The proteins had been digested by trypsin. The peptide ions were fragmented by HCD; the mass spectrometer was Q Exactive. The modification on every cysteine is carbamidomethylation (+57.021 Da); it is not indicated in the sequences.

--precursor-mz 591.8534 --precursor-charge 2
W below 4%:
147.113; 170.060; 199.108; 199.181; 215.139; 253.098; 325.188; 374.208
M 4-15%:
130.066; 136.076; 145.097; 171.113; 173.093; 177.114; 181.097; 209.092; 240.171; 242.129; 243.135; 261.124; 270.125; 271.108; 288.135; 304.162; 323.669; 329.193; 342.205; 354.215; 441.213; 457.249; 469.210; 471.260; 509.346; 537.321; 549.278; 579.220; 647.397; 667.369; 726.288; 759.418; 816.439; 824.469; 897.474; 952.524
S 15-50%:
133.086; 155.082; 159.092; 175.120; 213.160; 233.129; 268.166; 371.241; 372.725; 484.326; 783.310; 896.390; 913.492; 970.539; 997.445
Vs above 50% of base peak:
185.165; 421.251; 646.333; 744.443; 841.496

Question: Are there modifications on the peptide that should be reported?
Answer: None to report.

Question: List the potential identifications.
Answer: {"VLEPPYLPVR": "99%"}

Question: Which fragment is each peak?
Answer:
136.076: immonium Y
175.120: y(1)
185.165: a(2)
213.160: b(2)
215.139: LE-CO internal
233.129: PY-CO internal
243.135: LE internal
261.124: PY internal
342.205: b(3)
354.215: y(3)-NH3
371.241: y(3)
372.725: y(6)++
374.208: PYL internal
421.251: y(7)++
471.260: PPYL internal
484.326: y(4)
744.443: y(6)
824.469: y(7)-NH3
841.496: y(7)
952.524: y(8)-H2O
970.539: y(8)
Probable second peptide in the scan: LGVPGLPGYPGR, charge 2, m/z 591.84; its peaks: b(2) 171.113, y(3) 329.193, y(5) 549.278, y(6) 646.333, y(7) 759.418, y(8) 816.439, y(9) 913.492